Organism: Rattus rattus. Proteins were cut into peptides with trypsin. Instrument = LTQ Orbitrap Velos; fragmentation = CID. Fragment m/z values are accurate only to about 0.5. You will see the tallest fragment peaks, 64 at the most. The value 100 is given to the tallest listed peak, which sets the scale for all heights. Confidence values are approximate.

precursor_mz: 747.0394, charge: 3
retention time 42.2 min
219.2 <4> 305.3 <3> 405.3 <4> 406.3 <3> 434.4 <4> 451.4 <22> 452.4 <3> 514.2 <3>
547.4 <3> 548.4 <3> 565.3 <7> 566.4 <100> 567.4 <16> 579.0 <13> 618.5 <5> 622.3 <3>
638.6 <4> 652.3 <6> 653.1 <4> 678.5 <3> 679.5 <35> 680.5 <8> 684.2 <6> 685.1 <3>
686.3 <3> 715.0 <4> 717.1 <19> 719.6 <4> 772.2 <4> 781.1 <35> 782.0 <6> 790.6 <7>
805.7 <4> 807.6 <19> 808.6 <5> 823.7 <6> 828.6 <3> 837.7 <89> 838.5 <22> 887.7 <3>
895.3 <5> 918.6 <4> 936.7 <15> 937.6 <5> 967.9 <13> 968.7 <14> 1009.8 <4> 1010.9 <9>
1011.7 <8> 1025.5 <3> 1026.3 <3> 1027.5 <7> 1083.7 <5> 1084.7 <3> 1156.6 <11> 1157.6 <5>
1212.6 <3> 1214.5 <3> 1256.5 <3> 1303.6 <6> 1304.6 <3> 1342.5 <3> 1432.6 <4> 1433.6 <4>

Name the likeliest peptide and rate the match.
(+42.01)-M(+15.99)EM(+15.99)EK(+304.21)EFEQIDK(+304.21)
Posterior probability: 0.99
Other contenders: none in contention

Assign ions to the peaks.
434.4 [y1-NH3]; 451.4 [y1]; 452.4 [y1 13C]; 548.4 [y2-H2O]; 566.4 [y2]; 567.4 [y2 13C]; 579.0 [b6^2]; 652.3 [b7^2]; 679.5 [y3]; 680.5 [y3 13C]; 717.1 [b8^2]; 781.1 [b9^2]; 790.6 [y4-NH3]; 807.6 [y4]; 808.6 [y4 13C]; 837.7 [b10^2]; 887.7 [y9^2]; 918.6 [y5-H2O]; 936.7 [y5]; 937.6 [y5 13C]; 1025.5 [y11^2]; 1027.5 [b5]; 1083.7 [y6]; 1084.7 [y6 13C]; 1156.6 [b6]; 1157.6 [b6 13C]; 1303.6 [b7]; 1304.6 [b7 13C]; 1432.6 [b8]; 1433.6 [b8 13C]